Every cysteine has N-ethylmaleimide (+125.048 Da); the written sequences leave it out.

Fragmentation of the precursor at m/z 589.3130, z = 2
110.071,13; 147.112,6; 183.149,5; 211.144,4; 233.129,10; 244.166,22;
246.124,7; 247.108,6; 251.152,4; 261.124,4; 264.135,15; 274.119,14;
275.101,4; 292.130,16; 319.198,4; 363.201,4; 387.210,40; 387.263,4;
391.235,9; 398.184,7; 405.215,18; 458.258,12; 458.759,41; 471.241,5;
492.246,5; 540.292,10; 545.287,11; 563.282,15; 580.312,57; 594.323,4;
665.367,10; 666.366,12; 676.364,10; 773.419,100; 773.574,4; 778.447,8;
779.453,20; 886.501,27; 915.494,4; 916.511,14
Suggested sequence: QYLPLAESTR (confidence 0.99)
Modifications: none
Elemental formula: C52H84N14O17
Calculated mass: 1176.6139 Da
Matched intensity: 57%
Bonds covered: 6 of 9
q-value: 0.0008
Taxon: Rhodotorula toruloides
Measured neutral mass: 1176.611 Da
Peak labels:
mz,ion
183.149,int LP-28
211.144,int LP
264.135,a2
274.119,b2-18
275.101,b2-17
292.130,b2
363.201,y3
387.210,y7^2
405.215,b3
492.246,y4
563.282,y5
580.312,prec-18^2
676.364,y6
773.419,y7
886.501,y8

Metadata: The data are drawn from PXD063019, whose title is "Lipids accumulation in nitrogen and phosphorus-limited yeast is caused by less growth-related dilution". The study's record names Yarrowia lipolytica and Rhodotorula toruloides. Recorded for this sample: strain: IFO0880; material: cells; method: label-free data-dependent acquisition, Orbitrap Fusion Lumos. Protease: trypsin. Acquired with HCD fragmentation.